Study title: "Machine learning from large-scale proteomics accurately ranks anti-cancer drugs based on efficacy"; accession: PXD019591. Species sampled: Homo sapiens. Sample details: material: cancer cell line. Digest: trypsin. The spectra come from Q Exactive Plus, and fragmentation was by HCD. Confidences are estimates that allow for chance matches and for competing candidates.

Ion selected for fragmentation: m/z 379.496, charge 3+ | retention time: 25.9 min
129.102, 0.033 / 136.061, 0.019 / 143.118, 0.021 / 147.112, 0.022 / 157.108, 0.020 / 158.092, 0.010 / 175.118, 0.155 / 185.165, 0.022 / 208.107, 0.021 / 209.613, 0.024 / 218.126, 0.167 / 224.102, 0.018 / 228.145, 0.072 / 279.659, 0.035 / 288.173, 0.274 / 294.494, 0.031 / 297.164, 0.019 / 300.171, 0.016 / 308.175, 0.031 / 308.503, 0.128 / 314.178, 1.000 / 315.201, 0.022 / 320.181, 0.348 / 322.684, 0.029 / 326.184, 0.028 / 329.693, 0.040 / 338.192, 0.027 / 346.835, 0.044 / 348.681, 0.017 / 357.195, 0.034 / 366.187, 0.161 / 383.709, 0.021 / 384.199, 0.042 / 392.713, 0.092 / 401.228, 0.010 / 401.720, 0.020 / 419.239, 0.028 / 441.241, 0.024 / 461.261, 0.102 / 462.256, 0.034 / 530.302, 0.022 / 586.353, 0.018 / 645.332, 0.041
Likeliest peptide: RAS[Phospho]S[Phospho]PFRR 99%
Molecular formula: C41H71N17O17P2 | Calculated mass: 1135.4689 Da | Share of listed intensity explained: 23% | Cleavages seen: 3 of 7 | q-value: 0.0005 | Source protein: Nucleolar and coiled-body phosphoprotein 1 (NOLC1, Q14978) | Protein positions: 620-627 | Taxon: Homo sapiens | Neutral mass: 1135.466 Da | Order not shown by the fragments: R1-A2, P5-R7
Explained peaks: [(175.12, "y1"), (288.17, "y4++"), (228.15, "b2"), (157.11, "y1-H2O"), (158.09, "y1-NH3"), (461.26, "y3-NH3"), (279.66, "y4-NH3++"), (322.68, "y5-H3PO4++"), (297.16, "b3-H3PO4"), (346.84, "p-H3PO4+++"), (401.23, "internal PFR")]